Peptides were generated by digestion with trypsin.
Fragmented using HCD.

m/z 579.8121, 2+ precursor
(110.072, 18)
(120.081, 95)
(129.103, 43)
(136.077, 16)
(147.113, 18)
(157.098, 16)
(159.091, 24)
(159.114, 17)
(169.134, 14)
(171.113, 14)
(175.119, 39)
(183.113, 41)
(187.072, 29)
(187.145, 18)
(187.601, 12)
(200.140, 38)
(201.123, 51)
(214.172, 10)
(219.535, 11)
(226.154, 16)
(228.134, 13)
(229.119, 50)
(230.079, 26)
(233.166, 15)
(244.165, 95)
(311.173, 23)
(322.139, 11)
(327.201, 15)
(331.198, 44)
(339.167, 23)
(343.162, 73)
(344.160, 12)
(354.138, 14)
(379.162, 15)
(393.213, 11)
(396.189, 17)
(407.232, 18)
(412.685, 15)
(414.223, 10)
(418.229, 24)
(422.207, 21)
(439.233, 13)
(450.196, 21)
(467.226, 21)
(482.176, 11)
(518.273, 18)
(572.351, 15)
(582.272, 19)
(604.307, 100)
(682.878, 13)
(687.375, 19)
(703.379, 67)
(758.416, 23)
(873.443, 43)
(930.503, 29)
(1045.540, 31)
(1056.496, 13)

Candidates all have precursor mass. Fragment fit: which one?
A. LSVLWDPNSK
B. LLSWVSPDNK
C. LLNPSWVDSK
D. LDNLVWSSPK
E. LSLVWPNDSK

Result: D, LDNLVWSSPK. Matched fragment ions of the b and y series: 3 for A, 2 for B, 2 for C, 10 for D and 3 for E.

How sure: very strong
Peak assignments:
y1	147.113
y2	244.165
y3	331.198
y4	418.229
y5	604.307
y6	703.379
y8	930.503
y9	1045.540
b2	229.119
b3	343.162
y1-H2O	129.103
y2-H2O	226.154
a2	201.123
int NLV	327.201
imm W	159.091